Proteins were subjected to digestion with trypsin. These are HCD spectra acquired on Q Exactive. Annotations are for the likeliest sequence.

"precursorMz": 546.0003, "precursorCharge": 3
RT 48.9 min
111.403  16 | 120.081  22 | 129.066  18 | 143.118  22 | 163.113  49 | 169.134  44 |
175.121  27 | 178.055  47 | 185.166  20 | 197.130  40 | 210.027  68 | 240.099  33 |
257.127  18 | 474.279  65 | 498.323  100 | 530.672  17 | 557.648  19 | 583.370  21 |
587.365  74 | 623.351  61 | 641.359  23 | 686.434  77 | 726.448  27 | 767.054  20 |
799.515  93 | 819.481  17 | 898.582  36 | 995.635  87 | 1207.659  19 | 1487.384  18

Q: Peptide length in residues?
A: The peptide is 15 residues long.

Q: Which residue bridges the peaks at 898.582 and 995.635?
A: Gap: 97.053 | Match: proline (P) | Residue mass: 97.053

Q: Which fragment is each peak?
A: 175.12 = y1 | 474.28 = y4 | 587.37 = y5 | 686.43 = y6 | 799.52 = y7 | 898.58 = y8 | 995.64 = y9 | 498.32 = y9++ | 583.37 = y11++ | 257.13 = b2 | 641.36 = b6 | 240.10 = b2-NH3 | 623.35 = b6-H2O | 819.48 = b8-H2O | 169.13 = internal PV-CO | 197.13 = internal PV

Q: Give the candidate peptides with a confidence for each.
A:
1) QQLTGIPVLVLGNKR (prob. 99%)

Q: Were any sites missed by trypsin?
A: 1, after K14.

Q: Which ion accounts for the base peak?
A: m/z: 498.323 | Ion: y9++ | Description: the last 9 residues (PVLVLGNKR), charge 2+

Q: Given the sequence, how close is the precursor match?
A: By calculation the m/z is 546.0017, which means an error of -2.5 ppm.

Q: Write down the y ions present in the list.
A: y1, y4, y5, y6, y7, y8, y9 and y11.